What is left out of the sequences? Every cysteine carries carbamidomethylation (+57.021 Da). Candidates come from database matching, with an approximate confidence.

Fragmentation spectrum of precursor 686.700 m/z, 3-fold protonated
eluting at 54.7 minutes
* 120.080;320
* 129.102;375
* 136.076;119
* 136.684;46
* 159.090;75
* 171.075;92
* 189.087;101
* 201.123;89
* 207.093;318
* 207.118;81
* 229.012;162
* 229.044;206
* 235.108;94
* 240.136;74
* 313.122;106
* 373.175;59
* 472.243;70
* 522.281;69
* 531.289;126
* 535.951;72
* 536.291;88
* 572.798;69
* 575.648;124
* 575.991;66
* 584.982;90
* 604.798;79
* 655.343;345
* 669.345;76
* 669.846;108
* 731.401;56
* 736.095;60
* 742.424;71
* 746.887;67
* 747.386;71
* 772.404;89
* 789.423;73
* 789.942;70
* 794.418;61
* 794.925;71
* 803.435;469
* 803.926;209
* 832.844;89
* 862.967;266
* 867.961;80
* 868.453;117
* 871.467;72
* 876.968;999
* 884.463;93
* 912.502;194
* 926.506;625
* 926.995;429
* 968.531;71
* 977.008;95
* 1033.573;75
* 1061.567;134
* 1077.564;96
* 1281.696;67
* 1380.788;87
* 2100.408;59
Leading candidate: KEDVGPGKAVPREELFVTS
Conf.: 90%
Modified residues: none
Share of listed intensity explained: 48%
Source protein: Aldo-keto reductase family 1 member A1 (AKR1A1, P14550)
Species: Homo sapiens
Precursor neutral mass: 2057.078 Da
Fragment ions: 876.97 = b_16 2+ | 926.51 = b_17 2+ | 803.44 = b_15 2+ | 120.08 = imm(F) | 207.09 = y_2 | 1061.57 = b_11-NH3 | 531.29 = b_11-NH3 2+ | 868.45 = b_16-NH3 2+ | 189.09 = y_2-H2O | 1077.56 = y_9 | 977.01 = b_18 2+ | 201.12 = internal-VT | 772.40 = internal-PREELF | 867.96 = b_16-H2O 2+ | 240.14 = b_2-H2O | 747.39 = b_14 2+ M+1 | 794.93 = b_15-NH3 2+ | 968.53 = b_18-NH3 2+ | 472.24 = b_4 | 746.89 = b_14 2+ | 794.42 = b_8-NH3 | 373.18 = b_3

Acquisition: Sampled organism(s): Homo sapiens. Recorded for this sample: material: frontal cortex; clinical group: Alzheimer's disease. Protein digestion was performed with Lys-N. Mass spectrometer Orbitrap Eclipse, fragmentation HCD.